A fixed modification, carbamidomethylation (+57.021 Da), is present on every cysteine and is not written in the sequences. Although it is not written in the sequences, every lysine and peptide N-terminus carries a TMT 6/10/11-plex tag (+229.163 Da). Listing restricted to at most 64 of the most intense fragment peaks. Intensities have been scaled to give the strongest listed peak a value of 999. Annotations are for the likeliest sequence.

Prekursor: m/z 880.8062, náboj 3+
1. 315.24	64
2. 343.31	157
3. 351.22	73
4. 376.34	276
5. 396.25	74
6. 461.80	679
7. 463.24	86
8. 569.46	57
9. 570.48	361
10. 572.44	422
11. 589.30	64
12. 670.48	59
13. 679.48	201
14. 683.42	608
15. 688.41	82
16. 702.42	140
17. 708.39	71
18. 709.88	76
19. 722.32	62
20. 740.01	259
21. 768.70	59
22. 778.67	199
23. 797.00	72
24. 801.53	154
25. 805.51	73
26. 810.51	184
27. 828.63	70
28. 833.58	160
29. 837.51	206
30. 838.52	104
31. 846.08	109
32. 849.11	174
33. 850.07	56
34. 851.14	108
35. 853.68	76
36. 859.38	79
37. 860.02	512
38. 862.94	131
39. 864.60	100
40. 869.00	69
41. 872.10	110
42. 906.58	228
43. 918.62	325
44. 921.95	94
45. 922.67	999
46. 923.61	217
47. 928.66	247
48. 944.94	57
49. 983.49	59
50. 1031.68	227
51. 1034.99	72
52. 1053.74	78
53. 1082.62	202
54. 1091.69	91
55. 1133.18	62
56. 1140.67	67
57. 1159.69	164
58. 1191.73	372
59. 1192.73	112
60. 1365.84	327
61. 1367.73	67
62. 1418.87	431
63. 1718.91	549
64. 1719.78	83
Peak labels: [(376.34, "y1+"), (572.44, "y3+"), (768.70, "y5+"), (922.67, "y7+"), (461.80, "y7++"), (1031.68, "b7+"), (1159.69, "b8+"), (688.41, "b10++"), (810.51, "b12++"), (1718.91, "b13+"), (860.02, "b13++"), (1034.99, "b17++"), (679.48, "b10-H2O++"), (801.53, "b12-H2O++"), (851.14, "b13-H2O++"), (918.62, "y15++ or b6+"), (923.61, "y7+ M+1"), (1719.78, "b13+ M+1")]
What it could be:
#1 ESEETIIQTDEDVPGPVPVK 0.90
Modified residues: only the fixed ones | Molecular formula: C110[13C]8H192N24[15N]2O41 | Mass error: +0.8 ppm | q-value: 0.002 | From protein: Receptor-type tyrosine-protein phosphatase kappa (PTPRK, Q15262) | Position in protein: 477-496 | Organism: Homo sapiens | Observed mass: 2639.397 Da

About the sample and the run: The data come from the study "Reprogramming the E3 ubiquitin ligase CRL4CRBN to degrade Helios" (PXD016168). Sample species: Homo sapiens. Recorded for this sample: run type: fraction series; strain: Jurkat; material: cells; health: T-cell acute lymphoblastic leukemia cell line; time: 4 hours; tmt channels: vehicle (DMSO) x3, ALV1 1 µM, ALV2 1 µM; fraction: 16. Protease: trypsin. Precursors were fragmented using CID; instrument: Orbitrap Fusion Lumos. Expect fragment mass errors of up to 0.5 m/z.